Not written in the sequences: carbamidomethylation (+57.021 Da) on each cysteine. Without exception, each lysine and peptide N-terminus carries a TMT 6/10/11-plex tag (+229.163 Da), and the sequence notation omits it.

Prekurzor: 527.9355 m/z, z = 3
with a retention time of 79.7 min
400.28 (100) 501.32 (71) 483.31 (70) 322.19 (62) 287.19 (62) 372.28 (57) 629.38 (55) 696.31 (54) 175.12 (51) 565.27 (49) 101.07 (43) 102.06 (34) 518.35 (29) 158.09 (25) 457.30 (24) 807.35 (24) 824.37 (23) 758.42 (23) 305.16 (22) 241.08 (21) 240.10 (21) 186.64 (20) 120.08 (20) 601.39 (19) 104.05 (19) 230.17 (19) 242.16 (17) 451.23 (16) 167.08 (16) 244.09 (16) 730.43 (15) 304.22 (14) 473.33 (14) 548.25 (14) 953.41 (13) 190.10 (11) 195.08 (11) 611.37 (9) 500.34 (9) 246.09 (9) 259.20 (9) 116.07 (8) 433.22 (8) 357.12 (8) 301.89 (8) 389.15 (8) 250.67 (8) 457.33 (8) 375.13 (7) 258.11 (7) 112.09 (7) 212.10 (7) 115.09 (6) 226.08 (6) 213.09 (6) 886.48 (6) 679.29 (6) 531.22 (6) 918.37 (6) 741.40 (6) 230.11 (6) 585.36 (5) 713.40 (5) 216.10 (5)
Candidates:
* GITQEQMNEFR (prob. 0.99)
Modified residues: only the fixed ones; Calculated monoisotopic mass: 1580.7820 Da; Precursor mass error: +1.7 ppm; Matched intensity: 82%; Protein: Alpha-actinin-2 (Actn2, Q9JI91); Position in protein: 749-759; Organism: Mus musculus; Observed mass: 1580.785 Da; Order not fixed by the main ion series: none
Interpreted peaks:
400.28 (100) [b2+] 501.32 (71) [b3+] 483.31 (70) [b3-H2O+] 322.19 (62) [y2+] 287.19 (62) [b1+] 372.28 (57) [a2+] 629.38 (55) [b4+] 696.31 (54) [y5+] 175.12 (51) [y1+] 565.27 (49) [y4+] 101.07 (43) [imm Q] 102.06 (34) [imm E] 518.35 (29) [?] 158.09 (25) [y1-NH3+] 457.30 (24) [?] 807.35 (24) [y6-NH3+] 824.37 (23) [y6+] 758.42 (23) [b5+] 305.16 (22) [y2-NH3+] 241.08 (21) [?] 240.10 (21) [int. QE-H2O] 186.64 (20) [?] 120.08 (20) [imm F] 601.39 (19) [a4+] 104.05 (19) [imm M] 230.17 (19) [tag ion] 242.16 (17) [?] 451.23 (16) [y3+] 167.08 (16) [?] 244.09 (16) [int. NE] 730.43 (15) [a5+] 304.22 (14) [?] 473.33 (14) [a3+] 548.25 (14) [y4-NH3+] 953.41 (13) [y7+] 190.10 (11) [?] 195.08 (11) [?] 611.37 (9) [b4-H2O+] 500.34 (9) [?] 246.09 (9) [int. MN] 259.20 (9) [a1+] 116.07 (8) [?] 433.22 (8) [y3-H2O+] 357.12 (8) [int. MNE-H2O] 301.89 (8) [?] 389.15 (8) [?] 250.67 (8) [?] 457.33 (8) [?] 375.13 (7) [int. MNE] 258.11 (7) [int. QE] 112.09 (7) [imm R-NH3] 212.10 (7) [int. TQ-H2O] 115.09 (6) [?] 226.08 (6) [int. NE-H2O] 213.09 (6) [?] 886.48 (6) [b6+] 679.29 (6) [y5-NH3+] 531.22 (6) [?] 918.37 (6) [?] 741.40 (6) [b5-NH3+] 230.11 (6) [int. TQ] 585.36 (5) [?] 713.40 (5) [?] 216.10 (5) [int. NE-CO]

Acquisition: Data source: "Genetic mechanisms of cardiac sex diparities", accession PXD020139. Sample from Mus musculus. Recorded for this sample: material: heart; mixed conditions: sexes and strains or genotypes in one TMT set; fraction: 3. The digestion used trypsin. MS2 spectra: HCD, acquired on Q Exactive HF.